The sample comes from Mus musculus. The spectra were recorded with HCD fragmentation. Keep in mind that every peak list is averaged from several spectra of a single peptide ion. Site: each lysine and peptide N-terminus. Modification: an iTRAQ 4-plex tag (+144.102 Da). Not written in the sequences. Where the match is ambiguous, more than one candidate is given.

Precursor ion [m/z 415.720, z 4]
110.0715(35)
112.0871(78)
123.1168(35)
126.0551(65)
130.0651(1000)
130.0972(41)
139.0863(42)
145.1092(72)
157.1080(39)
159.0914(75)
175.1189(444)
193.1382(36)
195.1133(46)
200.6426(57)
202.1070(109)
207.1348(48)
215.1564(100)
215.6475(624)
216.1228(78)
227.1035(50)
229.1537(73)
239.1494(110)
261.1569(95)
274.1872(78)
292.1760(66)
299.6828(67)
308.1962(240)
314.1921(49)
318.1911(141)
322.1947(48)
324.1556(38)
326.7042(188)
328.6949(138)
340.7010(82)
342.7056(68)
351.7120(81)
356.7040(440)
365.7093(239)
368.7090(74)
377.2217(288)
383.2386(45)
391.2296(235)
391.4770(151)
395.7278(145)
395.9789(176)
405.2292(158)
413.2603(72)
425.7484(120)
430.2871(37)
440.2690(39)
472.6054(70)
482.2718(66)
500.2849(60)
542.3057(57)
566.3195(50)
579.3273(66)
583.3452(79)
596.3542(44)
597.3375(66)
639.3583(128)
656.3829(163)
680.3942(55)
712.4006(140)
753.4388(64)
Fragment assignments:
* 175.1189 = y1+
* 430.2871 = y3+
* 215.6475 = y3++
* 656.3829 = y5+
* 328.6949 = y5++
* 753.4388 = y6+
* 377.2217 = y6++
* 425.7484 = y7++
* 200.6426 = b2++
* 229.1537 = b3++
* 322.1947 = b4++
* 157.1080 = y1-H2O+
* 314.1921 = y2-NH3+
* 413.2603 = y3-NH3+
* 207.1348 = y3-NH3++
* 542.3057 = y4-NH3+
* 639.3583 = y5-NH3+
* 368.7090 = y6-NH3++
* 440.2690 = b3-NH3+
* 712.4006 = b5-H3PO4+
* 356.7040 = b5-H3PO4++
* 405.2292 = b6-H3PO4++
* 391.2296 = p-H3PO4++++
* 195.1133 = int(PP)
* 227.1035 = int(PE)
* 324.1556 = int(PPE)
* 482.2718 = int(PEVR)
* 579.3273 = int(PPEVR)
* 112.0871 = imm. R-NH3
* 159.0914 = imm. W
* 145.1092 = cleaved tag
* 391.4770 = p-H3PO4++++ 13C
Hits:
* VRGWS[+79.9663]PPPEVRR - 0.99
Mods: phosphorylation on S5
Formula: C68[13C]3H115N23[15N]O20P
Monoisotopic mass: 1658.8528 Da
Matched intensity: 52%
Cleavages seen: 8 of 11
Species: Mus musculus
Order taken from the database: V1-R2, P8-E9, V10-R11